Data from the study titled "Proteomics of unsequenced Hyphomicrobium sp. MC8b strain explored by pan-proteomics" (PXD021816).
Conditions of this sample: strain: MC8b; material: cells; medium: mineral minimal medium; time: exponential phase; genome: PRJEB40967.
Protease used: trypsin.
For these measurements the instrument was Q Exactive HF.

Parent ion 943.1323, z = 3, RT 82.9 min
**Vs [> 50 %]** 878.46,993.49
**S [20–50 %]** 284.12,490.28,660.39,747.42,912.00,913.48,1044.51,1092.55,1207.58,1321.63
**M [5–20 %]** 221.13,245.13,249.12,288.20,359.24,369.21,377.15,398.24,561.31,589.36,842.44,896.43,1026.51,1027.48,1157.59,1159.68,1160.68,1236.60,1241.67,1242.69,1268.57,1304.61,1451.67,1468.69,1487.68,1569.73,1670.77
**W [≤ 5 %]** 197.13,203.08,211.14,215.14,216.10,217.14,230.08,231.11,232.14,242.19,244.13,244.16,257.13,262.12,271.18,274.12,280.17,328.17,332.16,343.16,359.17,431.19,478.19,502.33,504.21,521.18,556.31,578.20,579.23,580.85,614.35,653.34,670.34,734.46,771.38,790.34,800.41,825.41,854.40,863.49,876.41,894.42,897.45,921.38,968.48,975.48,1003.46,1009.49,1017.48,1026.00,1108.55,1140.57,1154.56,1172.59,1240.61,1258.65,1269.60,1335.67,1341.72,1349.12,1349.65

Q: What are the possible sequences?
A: LKDAQNTAAMLTTFNDVDMSAVMALR
How sure: 0.99

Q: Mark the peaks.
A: 197.13 [int LT-H2O], 203.08 [int AM], 215.14 [int LT], 216.10 [int NT], 217.14 [int ML-CO], 221.13 [int TF-CO], 230.08 [int ND], 231.11 [int VM], 242.19 [b2+], 244.13 [int KD], 245.13 [int ML], 249.12 [int TF], 262.12 [int FN], 271.18 [y2-NH3+], 274.12 [int AAM], 288.20 [y2+], 359.24 [y3+], 377.15 [int FND], 478.19 [int TFND], 490.28 [y4+], 556.31 [b5+], 589.36 [y5+], 660.39 [y6+], 747.42 [y7+], 825.41 [b8-NH3+], 842.44 [b8+], 878.46 [y8+], 913.48 [b9+], 975.48 [b18++], 993.49 [y9+], 1026.51 [b10-H2O+], 1027.48 [b10-NH3+], 1044.51 [b10+], 1092.55 [y10+], 1140.57 [b11-NH3+], 1157.59 [b11+], 1207.58 [y11+], 1258.65 [b12+], 1304.61 [y12-NH3+], 1321.63 [y12+], 1349.12 [y25-NH3++], 1451.67 [y13-NH3+], 1468.69 [y13+], 1569.73 [y14+], 1670.77 [y15+]

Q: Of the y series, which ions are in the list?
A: y2, y3, y4, y5, y6, y7, y8, y9, y10, y11, y12, y13, y14 and y15.

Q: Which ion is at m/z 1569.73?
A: The peak at m/z 1569.73 is assigned to y14+, which represents the last 14 residues (TFNDVDMSAVMALR), charge 1+.

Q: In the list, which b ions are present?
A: b2, b5, b8, b9, b10, b11, b12 and b18.

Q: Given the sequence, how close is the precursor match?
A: The theoretical m/z is 943.1311, which gives an error of +1.3 ppm.